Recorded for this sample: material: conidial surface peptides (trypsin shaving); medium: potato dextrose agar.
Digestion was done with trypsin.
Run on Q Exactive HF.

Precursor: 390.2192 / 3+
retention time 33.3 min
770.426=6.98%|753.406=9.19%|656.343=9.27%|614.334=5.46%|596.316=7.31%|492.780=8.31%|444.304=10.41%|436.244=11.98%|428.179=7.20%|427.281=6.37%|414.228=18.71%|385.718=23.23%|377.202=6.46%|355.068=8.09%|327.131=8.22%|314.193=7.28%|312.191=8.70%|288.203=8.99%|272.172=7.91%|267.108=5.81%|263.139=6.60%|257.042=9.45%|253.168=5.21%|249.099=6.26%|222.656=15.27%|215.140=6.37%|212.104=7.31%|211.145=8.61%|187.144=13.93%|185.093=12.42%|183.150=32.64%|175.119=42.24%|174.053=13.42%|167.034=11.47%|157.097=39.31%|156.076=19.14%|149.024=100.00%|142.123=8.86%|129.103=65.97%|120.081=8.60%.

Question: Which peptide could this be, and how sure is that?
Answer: SPITPNDLRR (prob. 99%)

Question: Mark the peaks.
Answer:
m/z 157.097: a2
m/z 175.119: y1
m/z 185.093: b2
m/z 222.656: y3++
m/z 312.191: int. PIT
m/z 314.193: y2-NH3
m/z 327.131: int. PND
m/z 377.202: y6-NH3++
m/z 385.718: y6++
m/z 427.281: y3-NH3
m/z 428.179: int. TPND
m/z 436.244: y7++
m/z 444.304: y3
m/z 492.780: y8++
m/z 596.316: int. PNDLR
m/z 656.343: y5-NH3
m/z 753.406: y6-NH3
m/z 770.426: y6